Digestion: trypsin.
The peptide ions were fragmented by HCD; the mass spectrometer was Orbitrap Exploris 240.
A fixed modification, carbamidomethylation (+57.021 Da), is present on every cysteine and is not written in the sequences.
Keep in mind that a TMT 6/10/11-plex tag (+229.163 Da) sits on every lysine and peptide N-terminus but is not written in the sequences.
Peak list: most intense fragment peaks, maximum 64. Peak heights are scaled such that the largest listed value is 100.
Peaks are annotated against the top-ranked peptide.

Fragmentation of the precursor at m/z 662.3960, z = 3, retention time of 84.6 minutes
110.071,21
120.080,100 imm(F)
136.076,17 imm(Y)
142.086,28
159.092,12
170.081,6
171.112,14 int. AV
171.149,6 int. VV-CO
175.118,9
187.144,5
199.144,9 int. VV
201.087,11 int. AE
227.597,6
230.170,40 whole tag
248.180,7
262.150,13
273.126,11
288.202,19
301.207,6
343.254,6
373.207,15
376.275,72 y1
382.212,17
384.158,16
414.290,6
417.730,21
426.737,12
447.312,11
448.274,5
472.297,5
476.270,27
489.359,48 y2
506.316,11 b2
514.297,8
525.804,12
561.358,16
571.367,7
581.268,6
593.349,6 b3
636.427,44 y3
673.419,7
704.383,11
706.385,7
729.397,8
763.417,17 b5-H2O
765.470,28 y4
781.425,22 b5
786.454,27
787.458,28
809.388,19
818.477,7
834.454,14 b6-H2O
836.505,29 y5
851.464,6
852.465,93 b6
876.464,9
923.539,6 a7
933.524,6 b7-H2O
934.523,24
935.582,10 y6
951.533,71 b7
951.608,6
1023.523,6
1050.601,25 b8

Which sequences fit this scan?
1) YLSSTAVVVAEFLK (prob. 0.99)

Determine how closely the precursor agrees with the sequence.
The theoretical value, m/z 662.3956, yields a relative error of +0.6 ppm.

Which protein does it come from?
UDP-N-acetylglucosamine transporter (Slc35a3, Q8R1T4), residues 37 to 50.

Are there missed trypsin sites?
No missed cleavages.

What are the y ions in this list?
y1, y2, y3, y4, y5 and y6.